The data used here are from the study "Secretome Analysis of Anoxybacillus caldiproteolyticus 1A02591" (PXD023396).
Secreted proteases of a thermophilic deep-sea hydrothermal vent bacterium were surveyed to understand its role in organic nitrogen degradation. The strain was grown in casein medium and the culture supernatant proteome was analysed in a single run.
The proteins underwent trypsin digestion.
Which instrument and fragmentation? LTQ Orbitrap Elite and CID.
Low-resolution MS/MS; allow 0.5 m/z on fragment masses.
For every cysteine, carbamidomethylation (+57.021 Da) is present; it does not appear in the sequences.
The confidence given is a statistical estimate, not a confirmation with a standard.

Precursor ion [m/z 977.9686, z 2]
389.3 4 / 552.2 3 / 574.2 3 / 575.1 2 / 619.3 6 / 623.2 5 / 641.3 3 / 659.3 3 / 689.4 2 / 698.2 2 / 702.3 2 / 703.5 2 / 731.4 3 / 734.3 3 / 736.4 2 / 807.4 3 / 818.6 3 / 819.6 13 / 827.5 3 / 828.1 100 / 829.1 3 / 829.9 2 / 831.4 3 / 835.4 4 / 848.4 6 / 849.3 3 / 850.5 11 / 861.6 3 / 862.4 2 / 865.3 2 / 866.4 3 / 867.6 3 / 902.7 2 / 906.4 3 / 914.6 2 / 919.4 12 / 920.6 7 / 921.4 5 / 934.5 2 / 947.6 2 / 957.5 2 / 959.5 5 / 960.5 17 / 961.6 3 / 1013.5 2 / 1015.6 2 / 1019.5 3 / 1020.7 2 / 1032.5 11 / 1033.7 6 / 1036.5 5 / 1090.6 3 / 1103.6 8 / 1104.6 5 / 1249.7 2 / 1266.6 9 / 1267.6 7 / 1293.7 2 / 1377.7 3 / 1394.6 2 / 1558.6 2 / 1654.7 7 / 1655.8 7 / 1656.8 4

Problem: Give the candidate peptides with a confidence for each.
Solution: NWPYQYALANDKEQSK
Confidence: firm
Other candidates: n/a

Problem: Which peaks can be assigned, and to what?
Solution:
  552.2 y10²⁺
  619.3 y5
  734.3 y6
  828.1 y14²⁺
  831.4 y7-NH3
  835.4 b6-NH3
  848.4 y7
  849.3 y7 isotope
  906.4 b7-NH3
  919.4 y8
  920.6 y8 isotope
  1019.5 b8-NH3
  1032.5 y9
  1033.7 y9 isotope
  1036.5 b8
  1090.6 b9-NH3
  1103.6 y10
  1104.6 y10 isotope
  1266.6 y11
  1267.6 y11 isotope
  1377.7 y12-NH3
  1394.6 y12
  1654.7 y14
  1655.8 y14 isotope

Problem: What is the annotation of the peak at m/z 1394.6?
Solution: At m/z 1394.6 the ion is y12, which denotes the last 12 residues (QYALANDKEQSK), charge 1+.